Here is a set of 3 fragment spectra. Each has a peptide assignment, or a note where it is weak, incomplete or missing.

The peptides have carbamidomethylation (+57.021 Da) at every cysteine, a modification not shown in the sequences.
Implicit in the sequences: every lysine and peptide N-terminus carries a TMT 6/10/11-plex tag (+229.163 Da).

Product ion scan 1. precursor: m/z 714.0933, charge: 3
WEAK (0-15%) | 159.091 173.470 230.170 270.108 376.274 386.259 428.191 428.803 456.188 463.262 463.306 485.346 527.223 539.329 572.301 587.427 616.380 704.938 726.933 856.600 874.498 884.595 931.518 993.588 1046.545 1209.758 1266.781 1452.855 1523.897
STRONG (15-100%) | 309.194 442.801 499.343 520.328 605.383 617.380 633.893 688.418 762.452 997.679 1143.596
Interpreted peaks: 159.09 = immonium W, 230.17 = tag ion, 270.11 = int. PN(+0.98)G, 309.19 = y4²⁺, 376.27 = y1, 386.26 = b3²⁺, 442.80 = b4²⁺, 456.19 = int. PN(+0.98)GW, 463.31 = y2, 499.34 = b5²⁺, 520.33 = y3, 527.22 = int. PN(+0.98)GWA, 572.30 = y9²⁺, 587.43 = b1, 605.38 = b7²⁺, 617.38 = y4, 633.89 = b8²⁺, 688.42 = y5, 726.93 = b9²⁺, 762.45 = b10²⁺, 856.60 = a4, 874.50 = y6, 884.60 = b4, 931.52 = y7, 997.68 = b5, 1046.55 = y8, 1143.60 = y9, 1209.76 = b7, 1266.78 = b8, 1452.86 = b9, 1523.90 = b10
Likeliest peptide: KPSILPN(+0.98)GWAPGSK
ID confidence: 99%
Calculated monoisotopic mass: 2139.2661 Da | Organism: Chaetomium thermophilum

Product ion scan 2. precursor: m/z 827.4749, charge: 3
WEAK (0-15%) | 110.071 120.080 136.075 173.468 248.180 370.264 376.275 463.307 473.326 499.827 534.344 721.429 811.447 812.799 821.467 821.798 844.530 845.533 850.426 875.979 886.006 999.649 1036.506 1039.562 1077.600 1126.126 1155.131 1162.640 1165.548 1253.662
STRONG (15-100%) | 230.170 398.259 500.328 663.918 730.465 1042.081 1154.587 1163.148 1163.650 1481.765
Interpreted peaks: 230.17 = tag ion, 370.26 = a2, 376.28 = y1, 398.26 = b2, 463.31 = y2, 500.33 = y7²⁺, 534.34 = y3, 663.92 = y10²⁺, 721.43 = y11²⁺, 730.47 = y5, 811.45 = b6, 821.47 = prec-H2O³⁺, 821.80 = prec-NH3³⁺, 875.98 = b14²⁺, 886.01 = y14²⁺, 999.65 = y7, 1039.56 = b8, 1042.08 = y17²⁺, 1077.60 = y18²⁺, 1154.59 = b9, 1253.66 = b10, 1481.77 = b12
Likeliest peptide: PAPNTTVEDVIDIRPVASK
ID confidence: 99%
Calculated monoisotopic mass: 2479.4052 Da | Organism: Chaetomium thermophilum

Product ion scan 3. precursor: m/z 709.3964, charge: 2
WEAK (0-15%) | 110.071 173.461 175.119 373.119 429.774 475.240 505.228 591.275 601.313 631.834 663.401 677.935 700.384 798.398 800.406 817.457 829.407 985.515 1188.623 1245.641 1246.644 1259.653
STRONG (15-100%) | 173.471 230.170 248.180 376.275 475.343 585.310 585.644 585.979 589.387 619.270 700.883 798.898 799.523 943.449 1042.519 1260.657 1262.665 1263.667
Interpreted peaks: 230.17 = tag ion, 373.12 = int. CN(+0.98)P, 376.28 = y1, 475.34 = y2, 589.39 = y3, 591.28 = a4, 619.27 = b4, 700.88 = prec-NH3²⁺, 799.52 = y5, 829.41 = b6, 943.45 = b7, 1042.52 = b8
Likeliest peptide: GGCN(+0.98)PLNVK
ID confidence: 50%
Alternative assignments: something unlisted (confidence 50%)

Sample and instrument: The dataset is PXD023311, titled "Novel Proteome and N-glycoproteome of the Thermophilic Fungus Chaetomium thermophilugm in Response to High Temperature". organism=Thermochaetoides thermophila. The proteins were cleaved with trypsin. These are HCD spectra acquired on Q Exactive Plus.